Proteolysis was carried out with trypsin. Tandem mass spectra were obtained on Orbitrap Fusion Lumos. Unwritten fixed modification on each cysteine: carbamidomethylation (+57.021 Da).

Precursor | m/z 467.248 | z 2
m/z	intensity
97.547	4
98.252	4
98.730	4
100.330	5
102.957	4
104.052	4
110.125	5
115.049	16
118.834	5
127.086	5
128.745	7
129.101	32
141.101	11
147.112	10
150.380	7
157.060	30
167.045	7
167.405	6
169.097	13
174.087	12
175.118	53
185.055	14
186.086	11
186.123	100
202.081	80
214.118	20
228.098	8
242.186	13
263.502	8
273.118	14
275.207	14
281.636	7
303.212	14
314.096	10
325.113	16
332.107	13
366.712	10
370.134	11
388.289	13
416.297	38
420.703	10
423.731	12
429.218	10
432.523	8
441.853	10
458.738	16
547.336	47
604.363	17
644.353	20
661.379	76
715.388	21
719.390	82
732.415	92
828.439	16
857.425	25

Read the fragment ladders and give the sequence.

With m/z 467.248 and charge 2+, the precursor has a neutral mass of 932.481 Da.

y ladder (C-terminus first), start = water + proton (19.018):
y1 175.118: +156.100 = R
y2 303.212: +128.094 = K
y3 416.297: +113.085 = L/I
y4 547.336: +131.039 = M
y5 661.379: +114.043 = N
y6 732.415: +71.036 = A
Last y -> MH+ (whole peptide): 201.07 = a gap that fits N + S (order open)

b series (read from the N-terminus; start 1.007, a proton):
b2 202.081: +201.074 = a gap that fits N + S (order open)
b3 273.118: +71.037 = A

Reading, N- to C-terminus: <gap 201.074>ANMLKR (unresolved stretches are given as masses). L is written for L/I.

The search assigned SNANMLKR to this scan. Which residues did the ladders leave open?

SN weighs 201.075, for the gap of 201.074.
Calculated mass 932.486 Da; observed 932.481 Da.

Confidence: very high
Ions assigned: 104.052: immonium M, 174.087: a2, 175.118: y1, 185.055: b2-17, 186.086: internal NA, 202.081: b2, 242.186: internal LK, 273.118: b3, 303.212: y2, 366.712: y6^2, 370.134: b4-17, 416.297: y3, 423.731: y7^2, 458.738: precursor-17^2, 547.336: y4, 644.353: y5-17, 661.379: y5, 715.388: y6-17, 732.415: y6